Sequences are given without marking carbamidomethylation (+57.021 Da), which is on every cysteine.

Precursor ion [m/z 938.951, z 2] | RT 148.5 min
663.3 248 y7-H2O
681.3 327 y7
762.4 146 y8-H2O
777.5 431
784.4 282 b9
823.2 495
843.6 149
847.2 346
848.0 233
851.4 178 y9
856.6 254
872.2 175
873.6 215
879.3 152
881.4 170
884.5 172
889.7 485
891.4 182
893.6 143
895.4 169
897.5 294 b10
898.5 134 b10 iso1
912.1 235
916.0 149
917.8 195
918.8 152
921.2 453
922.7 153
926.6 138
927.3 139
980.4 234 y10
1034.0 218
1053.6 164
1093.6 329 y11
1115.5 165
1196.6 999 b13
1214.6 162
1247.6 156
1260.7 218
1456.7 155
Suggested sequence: TPGSDVAGVIEAVGDNASAF
Reliability: 0.60
Measured neutral mass: 1875.887 Da

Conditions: In terms of species, the sample is from Homo sapiens. Recorded for this sample: method: Orbitrap Fusion Lumos, chymotrypsin digest, CID. Digestion enzyme: chymotrypsin. Fragmentation technique: CID. Fragment masses are of low resolution, good to about 0.5 m/z.